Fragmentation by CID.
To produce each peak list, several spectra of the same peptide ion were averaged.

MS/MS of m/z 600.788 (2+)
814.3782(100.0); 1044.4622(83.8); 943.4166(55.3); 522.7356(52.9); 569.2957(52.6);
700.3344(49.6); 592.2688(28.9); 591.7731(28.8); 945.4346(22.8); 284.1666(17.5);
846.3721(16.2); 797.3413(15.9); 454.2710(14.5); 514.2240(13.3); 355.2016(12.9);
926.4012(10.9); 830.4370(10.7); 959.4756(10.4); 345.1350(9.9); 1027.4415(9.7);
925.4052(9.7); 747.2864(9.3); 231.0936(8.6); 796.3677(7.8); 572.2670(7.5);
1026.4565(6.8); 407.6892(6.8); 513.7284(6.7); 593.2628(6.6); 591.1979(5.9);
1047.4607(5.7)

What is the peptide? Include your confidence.
GVTENMDVAHK
Match confidence: 0.99

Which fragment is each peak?
int TE 231.0936 | y2 284.1666 | int TEN 345.1350 | y3 355.2016 | y7 2+ 407.6892 | y4 454.2710 | y9-H2O 2+ 513.7284 | y9-NH3 2+ 514.2240 | y9 2+ 522.7356 | y5 569.2957 | y10 2+ 572.2670 | parent-H2O 2+ 591.7731 | parent-NH3 2+ 592.2688 | y6 700.3344 | b7 747.2864 | y7-H2O 796.3677 | y7-NH3 797.3413 | y7 814.3782 | y8-H2O 925.4052 | y8-H2O 13C 926.4012 | y8 943.4166 | y9-H2O 1026.4565 | y9-NH3 1027.4415 | y9 1044.4622

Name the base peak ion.
The peak at m/z 814.3782 belongs to y7, i.e. the last 7 residues (NMDVAHK), charge 1+.

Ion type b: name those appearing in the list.
b7.

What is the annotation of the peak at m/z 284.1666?
The ion y2 accounts for m/z 284.1666: the last 2 residues (HK), charge 1+.